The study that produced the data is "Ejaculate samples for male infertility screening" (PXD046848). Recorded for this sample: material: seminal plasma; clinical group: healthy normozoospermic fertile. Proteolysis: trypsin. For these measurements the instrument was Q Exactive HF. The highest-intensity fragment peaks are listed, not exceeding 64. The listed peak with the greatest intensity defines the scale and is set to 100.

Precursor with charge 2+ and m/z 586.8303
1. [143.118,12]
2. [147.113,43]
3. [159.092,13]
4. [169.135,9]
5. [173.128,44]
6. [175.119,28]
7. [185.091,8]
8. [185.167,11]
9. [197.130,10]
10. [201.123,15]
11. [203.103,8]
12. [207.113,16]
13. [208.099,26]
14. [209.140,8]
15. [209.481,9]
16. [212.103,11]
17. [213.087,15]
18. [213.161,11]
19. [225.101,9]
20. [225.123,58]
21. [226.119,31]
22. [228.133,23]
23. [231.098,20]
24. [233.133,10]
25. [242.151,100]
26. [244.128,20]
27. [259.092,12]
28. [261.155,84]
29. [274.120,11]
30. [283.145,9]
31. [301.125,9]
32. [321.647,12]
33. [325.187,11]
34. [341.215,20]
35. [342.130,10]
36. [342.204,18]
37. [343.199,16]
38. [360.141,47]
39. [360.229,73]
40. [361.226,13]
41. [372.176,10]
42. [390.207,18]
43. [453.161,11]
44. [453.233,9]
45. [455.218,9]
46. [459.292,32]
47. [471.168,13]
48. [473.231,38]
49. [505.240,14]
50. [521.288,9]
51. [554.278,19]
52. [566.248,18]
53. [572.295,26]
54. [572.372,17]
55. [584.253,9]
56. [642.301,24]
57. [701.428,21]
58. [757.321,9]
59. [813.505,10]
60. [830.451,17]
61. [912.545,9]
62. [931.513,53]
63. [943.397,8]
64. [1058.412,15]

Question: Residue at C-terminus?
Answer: That is lysine (K).

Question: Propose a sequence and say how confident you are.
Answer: LQTEELVVNK
Probability: 0.99
Runners-up: none close

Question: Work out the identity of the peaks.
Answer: 147.113: y1 | 261.155: y2 | 360.229: y3 | 459.292: y4 | 572.372: y5 | 701.428: y6 | 830.451: y7 | 931.513: y8 | 242.151: b2 | 343.199: b3 | 244.128: y2-NH3 | 342.204: y6-H2O++ | 521.288: y9-H2O++ | 225.123: b2-NH3 | 325.187: b3-H2O | 455.218: b4-NH3 | 584.253: b5-NH3 | 185.167: internal-LV-CO | 203.103: internal-TE-CO | 213.087: internal-TE-H2O | 213.161: internal-LV | 231.098: internal-TE | 259.092: internal-EE | 342.130: internal-TEE-H2O | 360.141: internal-TEE | 372.176: internal-EEL

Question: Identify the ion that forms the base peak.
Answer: You are looking at b2 at m/z 242.151, which corresponds to the first 2 residues (LQ), charge 1+.

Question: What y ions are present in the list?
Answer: y1, y2, y3, y4, y5, y6, y7 and y8.

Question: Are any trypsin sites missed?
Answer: No site was missed.

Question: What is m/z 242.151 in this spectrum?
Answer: m/z 242.151 corresponds to b2, i.e. the first 2 residues (LQ), charge 1+.